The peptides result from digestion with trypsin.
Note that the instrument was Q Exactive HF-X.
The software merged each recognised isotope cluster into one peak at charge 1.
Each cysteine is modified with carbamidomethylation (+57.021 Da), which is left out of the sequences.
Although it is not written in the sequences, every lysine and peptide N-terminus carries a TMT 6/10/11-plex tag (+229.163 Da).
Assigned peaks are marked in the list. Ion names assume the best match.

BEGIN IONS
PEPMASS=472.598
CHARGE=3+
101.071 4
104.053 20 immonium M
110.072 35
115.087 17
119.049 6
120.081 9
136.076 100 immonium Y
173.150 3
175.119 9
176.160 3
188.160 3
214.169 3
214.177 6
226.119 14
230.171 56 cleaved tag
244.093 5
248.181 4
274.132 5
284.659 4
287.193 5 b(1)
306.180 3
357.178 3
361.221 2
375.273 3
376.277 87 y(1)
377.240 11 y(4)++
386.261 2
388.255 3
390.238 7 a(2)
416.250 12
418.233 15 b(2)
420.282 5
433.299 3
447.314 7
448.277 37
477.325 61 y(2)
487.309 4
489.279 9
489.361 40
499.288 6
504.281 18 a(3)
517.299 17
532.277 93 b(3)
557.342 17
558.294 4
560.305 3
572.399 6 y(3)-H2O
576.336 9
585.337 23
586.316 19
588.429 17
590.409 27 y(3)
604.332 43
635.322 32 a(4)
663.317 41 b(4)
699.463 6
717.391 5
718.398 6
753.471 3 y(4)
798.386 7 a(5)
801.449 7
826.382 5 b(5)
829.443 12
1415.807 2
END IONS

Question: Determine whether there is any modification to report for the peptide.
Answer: None.

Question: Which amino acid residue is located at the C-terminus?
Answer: Lysine, K.

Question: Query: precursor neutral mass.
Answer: It is 1414.772 Da, since (m/z − 1.00728) × 3 gives that value.

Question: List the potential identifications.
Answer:
  GMNMYLTK (prob. 99%)

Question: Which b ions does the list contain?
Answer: b1, b2, b3, b4 and b5.